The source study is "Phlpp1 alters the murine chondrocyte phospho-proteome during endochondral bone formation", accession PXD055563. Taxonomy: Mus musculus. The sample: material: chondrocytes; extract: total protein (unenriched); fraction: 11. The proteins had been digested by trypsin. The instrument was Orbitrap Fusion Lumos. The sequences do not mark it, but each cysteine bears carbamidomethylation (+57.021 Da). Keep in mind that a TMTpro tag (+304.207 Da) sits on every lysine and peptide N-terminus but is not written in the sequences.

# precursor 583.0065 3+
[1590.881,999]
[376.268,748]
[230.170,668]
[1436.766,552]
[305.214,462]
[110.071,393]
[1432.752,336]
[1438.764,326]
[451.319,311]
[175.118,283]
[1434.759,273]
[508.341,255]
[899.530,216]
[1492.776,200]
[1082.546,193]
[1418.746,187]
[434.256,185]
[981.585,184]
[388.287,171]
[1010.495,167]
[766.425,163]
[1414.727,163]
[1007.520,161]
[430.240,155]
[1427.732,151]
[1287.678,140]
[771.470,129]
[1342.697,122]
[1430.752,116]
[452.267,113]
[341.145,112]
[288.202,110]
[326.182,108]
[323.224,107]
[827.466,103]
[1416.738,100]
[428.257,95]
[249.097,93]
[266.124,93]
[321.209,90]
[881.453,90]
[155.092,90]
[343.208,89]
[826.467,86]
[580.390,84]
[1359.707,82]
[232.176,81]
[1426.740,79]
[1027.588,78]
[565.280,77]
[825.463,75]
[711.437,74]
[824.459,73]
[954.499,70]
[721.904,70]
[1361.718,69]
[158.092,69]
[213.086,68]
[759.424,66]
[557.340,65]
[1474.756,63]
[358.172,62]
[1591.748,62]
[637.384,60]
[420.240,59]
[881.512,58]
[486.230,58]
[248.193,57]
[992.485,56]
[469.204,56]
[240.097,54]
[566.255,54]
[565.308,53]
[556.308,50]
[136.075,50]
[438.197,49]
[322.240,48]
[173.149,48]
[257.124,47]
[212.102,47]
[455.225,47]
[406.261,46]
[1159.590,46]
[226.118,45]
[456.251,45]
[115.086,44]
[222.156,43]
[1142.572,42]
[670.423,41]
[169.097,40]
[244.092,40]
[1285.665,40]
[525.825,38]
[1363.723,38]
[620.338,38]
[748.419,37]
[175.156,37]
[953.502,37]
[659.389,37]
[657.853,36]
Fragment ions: 451.319 y1 +K | 508.341 y2 +G | 637.384 y3 +E | 766.425 y4 +E | 881.453 y5 +D | 1010.495 y6 +E | 981.585 b3 +KED | 620.338 b5 2+ +EE | 748.419 y4-H2O | 992.485 y6-H2O | 305.214 cleaved tag
Proposed peptides:
1. KEDEEGK, 90%
PTMs: only the fixed ones; Formula: C57[13C]21H130N12[15N]6O25; Calculated mass: 1745.9981 Da; Precursor mass error: -0.3 ppm; Explained intensity: 14%; Cleavages seen: 6 of 6; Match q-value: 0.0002; Protein: Translocation protein SEC62 (Sec62, Q8BU14); Residues: 318-324; Neutral mass: 1745.998 Da; Residues the ladder does not order: none